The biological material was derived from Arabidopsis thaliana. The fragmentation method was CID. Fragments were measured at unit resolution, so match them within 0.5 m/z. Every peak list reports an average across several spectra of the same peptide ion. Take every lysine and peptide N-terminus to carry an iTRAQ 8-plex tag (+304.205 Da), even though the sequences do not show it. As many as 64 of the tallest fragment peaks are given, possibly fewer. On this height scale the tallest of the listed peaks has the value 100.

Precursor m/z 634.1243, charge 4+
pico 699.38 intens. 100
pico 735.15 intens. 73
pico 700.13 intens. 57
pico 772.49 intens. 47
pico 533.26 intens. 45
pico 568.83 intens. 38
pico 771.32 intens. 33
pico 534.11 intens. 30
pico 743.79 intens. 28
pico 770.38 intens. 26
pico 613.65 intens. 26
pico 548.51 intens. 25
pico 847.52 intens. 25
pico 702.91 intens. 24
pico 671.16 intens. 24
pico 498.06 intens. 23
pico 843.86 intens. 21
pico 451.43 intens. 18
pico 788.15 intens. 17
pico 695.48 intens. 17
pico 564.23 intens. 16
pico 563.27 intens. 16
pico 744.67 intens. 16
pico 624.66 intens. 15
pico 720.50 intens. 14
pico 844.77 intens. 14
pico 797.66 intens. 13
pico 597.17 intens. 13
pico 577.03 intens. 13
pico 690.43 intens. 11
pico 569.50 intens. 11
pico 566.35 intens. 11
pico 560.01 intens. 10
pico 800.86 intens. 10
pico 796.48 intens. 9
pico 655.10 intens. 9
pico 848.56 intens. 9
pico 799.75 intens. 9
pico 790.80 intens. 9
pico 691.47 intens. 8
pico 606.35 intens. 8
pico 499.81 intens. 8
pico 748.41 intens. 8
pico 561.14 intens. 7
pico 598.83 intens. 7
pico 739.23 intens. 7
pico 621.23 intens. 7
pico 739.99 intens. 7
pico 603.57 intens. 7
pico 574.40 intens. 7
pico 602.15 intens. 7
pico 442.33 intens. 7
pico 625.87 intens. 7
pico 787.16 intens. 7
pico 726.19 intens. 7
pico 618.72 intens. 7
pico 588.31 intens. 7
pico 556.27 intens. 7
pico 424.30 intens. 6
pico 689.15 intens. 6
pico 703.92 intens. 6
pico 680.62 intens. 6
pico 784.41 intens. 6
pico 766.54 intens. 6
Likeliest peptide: TSVVGVFAAGDVQDKK
Assignment confidence: 99%
Mods: only the fixed ones | Explained intensity: 33% | Protein: Thioredoxin reductase 2 (NTR2, Q39242) | Protein's organism: Arabidopsis thaliana | Stretches of unproven order: T1-G5, G10-D11, V12-K15
Identified fragments:
- 451.43: y1
- 533.26: b8²⁺
- 568.83: b9²⁺
- 574.40: b3-H2O
- 655.10: b11²⁺
- 699.38: y7²⁺
- 735.15: y8²⁺
- 748.41: b5
- 770.38: y9²⁺
- 847.52: b6
- 848.56: b6 M+1